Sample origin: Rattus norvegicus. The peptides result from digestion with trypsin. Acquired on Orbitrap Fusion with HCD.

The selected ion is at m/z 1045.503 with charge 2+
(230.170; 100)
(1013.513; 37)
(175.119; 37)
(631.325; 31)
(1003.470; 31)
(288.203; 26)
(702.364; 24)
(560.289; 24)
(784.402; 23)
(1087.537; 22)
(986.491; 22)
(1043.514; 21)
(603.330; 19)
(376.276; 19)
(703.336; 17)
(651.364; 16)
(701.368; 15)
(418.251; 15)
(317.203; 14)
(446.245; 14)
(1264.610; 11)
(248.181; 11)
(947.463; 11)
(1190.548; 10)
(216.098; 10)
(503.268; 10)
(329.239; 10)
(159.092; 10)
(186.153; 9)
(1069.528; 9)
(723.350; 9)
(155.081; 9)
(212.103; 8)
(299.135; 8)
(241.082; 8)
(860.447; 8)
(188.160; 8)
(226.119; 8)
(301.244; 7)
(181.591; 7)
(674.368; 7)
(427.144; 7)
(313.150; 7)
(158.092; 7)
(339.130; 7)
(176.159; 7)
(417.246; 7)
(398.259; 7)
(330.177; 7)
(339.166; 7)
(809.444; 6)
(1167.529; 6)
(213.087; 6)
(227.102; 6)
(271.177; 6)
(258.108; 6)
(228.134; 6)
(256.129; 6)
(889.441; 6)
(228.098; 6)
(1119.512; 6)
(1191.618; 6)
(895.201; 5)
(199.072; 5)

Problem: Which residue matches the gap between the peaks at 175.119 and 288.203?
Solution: Between the peaks lies a gap of 113.084, matching leucine or isoleucine (L/I), for which the residue mass is 113.084.

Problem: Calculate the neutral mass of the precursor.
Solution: The expression (m/z − 1.00728) × 2 evaluates to 2088.991 Da.

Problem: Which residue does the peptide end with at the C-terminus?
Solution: Arginine, symbol R.

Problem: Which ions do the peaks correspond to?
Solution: y1-NH3 158.09, immonium W 159.09, y1 175.12, int GAS 216.10, int PGA 226.12, intact tag 230.17, int TPG 256.13, y2-NH3 271.18, y2 288.20, int PGAS 313.15, b1 317.20, y3 417.25, a2 418.25, b2 446.25, b3 503.27, b4 560.29, a5 603.33, b5 631.33, a6 674.37, b6 702.36, y8 889.44, y9 986.49, b8 1003.47, y10-H2O 1069.53, y10 1087.54

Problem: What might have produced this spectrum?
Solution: [TMT6plex]-SEGGAAWDTPGASQEELR (0.99)